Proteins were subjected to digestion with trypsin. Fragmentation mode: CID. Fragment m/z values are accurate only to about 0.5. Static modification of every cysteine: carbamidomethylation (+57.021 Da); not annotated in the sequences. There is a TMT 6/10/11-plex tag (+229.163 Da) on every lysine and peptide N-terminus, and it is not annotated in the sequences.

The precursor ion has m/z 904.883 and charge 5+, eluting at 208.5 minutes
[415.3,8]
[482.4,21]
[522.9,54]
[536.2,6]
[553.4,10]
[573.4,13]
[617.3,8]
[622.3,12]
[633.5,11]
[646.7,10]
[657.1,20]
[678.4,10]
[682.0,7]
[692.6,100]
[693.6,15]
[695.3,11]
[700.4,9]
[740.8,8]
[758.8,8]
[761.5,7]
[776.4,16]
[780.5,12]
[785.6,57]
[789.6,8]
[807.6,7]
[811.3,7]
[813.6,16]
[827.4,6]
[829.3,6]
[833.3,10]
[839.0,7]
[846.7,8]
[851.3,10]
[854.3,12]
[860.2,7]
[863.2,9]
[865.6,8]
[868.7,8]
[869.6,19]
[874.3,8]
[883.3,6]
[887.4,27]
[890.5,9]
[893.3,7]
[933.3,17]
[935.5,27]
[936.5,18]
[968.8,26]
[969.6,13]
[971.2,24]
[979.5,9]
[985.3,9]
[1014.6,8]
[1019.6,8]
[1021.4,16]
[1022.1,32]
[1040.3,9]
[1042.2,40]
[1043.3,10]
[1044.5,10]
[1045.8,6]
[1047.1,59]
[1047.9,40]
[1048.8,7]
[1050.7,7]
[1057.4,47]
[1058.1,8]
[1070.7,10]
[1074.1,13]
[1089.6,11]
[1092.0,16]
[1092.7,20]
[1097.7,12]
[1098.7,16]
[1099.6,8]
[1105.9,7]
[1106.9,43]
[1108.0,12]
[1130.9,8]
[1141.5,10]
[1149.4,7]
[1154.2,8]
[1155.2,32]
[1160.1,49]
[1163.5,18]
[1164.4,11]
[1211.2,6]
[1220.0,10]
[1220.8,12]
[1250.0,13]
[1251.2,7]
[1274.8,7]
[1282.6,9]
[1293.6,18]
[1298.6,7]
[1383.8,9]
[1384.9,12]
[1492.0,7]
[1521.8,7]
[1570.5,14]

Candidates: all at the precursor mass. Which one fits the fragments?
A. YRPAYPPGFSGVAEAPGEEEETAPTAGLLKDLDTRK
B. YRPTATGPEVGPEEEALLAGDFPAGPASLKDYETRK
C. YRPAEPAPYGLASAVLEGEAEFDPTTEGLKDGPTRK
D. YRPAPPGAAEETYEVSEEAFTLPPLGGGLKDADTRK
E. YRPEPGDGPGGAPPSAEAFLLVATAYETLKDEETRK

Option E: YRPEPGDGPGGAPPSAEAFLLVATAYETLKDEETRK. Per candidate, the matched b and y ions number 10 for A, 15 for B, 7 for C, 6 for D and 32 for E.

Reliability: 99%
Assignments: 522.9 (b7(2+)), 633.5 (y3), 657.1 (b11(2+)), 692.6 (b12(2+)), 740.8 (b13(2+)), 868.7 (b16(2+)), 933.3 (b17(2+)), 968.8 (b18(2+)), 971.2 (y12(2+)), 1042.2 (b19(2+)), 1044.5 (b7), 1057.4 (y14(2+)), 1089.6 (b20-H2O(2+) or y26(3+)), 1098.7 (b20(2+)), 1106.9 (y15(2+)), 1155.2 (b21(2+)), 1160.1 (y29(3+)), 1220.0 (y17(2+)), 1293.6 (y18(2+)), 1383.8 (b12), 1570.5 (b29-H2O(2+))